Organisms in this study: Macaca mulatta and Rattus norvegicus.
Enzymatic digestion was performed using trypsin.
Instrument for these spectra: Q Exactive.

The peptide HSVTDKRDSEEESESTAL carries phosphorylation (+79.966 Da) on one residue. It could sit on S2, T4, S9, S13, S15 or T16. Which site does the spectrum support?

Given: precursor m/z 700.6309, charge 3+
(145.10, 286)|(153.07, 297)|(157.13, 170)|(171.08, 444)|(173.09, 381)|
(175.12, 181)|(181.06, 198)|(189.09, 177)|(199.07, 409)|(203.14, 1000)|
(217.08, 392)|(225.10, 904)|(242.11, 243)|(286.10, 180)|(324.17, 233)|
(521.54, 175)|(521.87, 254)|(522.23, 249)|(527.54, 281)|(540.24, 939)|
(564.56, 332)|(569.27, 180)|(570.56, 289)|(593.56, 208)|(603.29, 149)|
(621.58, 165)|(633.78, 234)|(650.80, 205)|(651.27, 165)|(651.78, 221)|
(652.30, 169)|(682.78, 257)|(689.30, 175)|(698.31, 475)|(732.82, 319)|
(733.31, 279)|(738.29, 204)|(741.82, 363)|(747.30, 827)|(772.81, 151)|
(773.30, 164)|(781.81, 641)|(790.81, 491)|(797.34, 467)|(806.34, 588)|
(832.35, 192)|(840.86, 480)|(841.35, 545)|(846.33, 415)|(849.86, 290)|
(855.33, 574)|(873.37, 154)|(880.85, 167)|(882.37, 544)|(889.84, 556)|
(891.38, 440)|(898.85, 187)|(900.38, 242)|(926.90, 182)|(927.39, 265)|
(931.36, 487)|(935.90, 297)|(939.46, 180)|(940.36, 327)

S9 is the site: HSVTDKRDS[Phospho]EEESESTAL. Looking at b11++ at 682.78 and b12++ at 747.30, the match is with S9, not with S13. Ion evidence (b5 at 540.24 and b8 at 939.46) fits S9, not T4. Localization to S9 is in line with b12++ at 747.30, b13++ at 790.81 and b14++ at 855.33; localization to S15 is not.

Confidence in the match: 98%
Assigned peaks: 145.10 internal-TA-CO, 171.08 internal-ST-H2O, 173.09 internal-TA, 189.09 internal-ST, 199.07 internal-TD-H2O, 203.14 y2, 217.08 internal-TD, 225.10 b2, 324.17 b3, 522.23 b5-H2O, 540.24 b5, 569.27 b10-H3PO4++, 682.78 b11++, 698.31 b12-H3PO4++, 738.29 b12-H2O++, 741.82 b13-H3PO4++, 747.30 b12++, 781.81 b13-H2O++, 790.81 b13++, 806.34 b14-H3PO4++, 846.33 b14-H2O++, 849.86 b15-H3PO4++, 855.33 b14++, 889.84 b15-H2O++, 898.85 b15++, 900.38 b16-H3PO4++, 935.90 b17-H3PO4++, 939.46 b8